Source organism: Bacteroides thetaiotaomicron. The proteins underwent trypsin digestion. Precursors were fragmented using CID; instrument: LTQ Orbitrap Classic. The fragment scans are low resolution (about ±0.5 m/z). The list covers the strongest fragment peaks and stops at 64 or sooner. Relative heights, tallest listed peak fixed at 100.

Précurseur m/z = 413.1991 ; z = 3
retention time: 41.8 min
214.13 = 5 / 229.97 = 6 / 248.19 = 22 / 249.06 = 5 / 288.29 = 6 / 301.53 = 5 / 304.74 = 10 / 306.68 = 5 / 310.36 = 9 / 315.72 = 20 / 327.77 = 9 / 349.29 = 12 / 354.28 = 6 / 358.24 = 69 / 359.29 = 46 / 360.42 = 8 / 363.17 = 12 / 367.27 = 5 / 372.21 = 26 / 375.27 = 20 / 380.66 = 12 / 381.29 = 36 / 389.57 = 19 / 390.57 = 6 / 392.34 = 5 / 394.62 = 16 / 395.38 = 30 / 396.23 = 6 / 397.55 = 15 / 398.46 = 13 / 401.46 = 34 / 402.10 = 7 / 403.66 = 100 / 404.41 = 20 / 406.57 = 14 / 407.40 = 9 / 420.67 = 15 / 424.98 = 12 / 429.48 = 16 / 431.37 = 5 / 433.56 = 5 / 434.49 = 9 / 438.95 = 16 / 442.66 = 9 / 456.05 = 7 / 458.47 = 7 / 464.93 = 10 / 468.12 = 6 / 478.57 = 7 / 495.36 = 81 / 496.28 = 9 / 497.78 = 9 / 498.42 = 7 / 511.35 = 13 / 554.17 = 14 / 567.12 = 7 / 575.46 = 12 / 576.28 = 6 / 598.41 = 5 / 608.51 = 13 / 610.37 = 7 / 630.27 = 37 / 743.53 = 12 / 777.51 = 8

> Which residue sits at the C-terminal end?
K, lysine.

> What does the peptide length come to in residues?
10 residues in total.

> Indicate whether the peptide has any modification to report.
Negative.

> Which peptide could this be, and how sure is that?
SEHFEINAYK
Match probability: 99%
Could also be: nothing close

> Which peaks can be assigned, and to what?
304.74 y5^2, 310.36 y2, 315.72 b5^2, 354.28 b3, 372.21 b6^2, 381.29 y3, 429.48 b7^2, 464.93 b8^2, 495.36 y4, 496.28 y4 13C, 511.35 y8^2, 608.51 y5, 630.27 b5, 743.53 b6

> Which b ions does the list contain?
b3, b5, b6, b7 and b8.

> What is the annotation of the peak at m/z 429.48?
Peak m/z 429.48 -> b7^2: the first 7 residues (SEHFEIN), charge 2+.

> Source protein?
3-isopropylmalate dehydratase small subunit (leuD, A0A0P0FCJ6), residues 161 to 170.

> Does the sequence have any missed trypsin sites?
None present.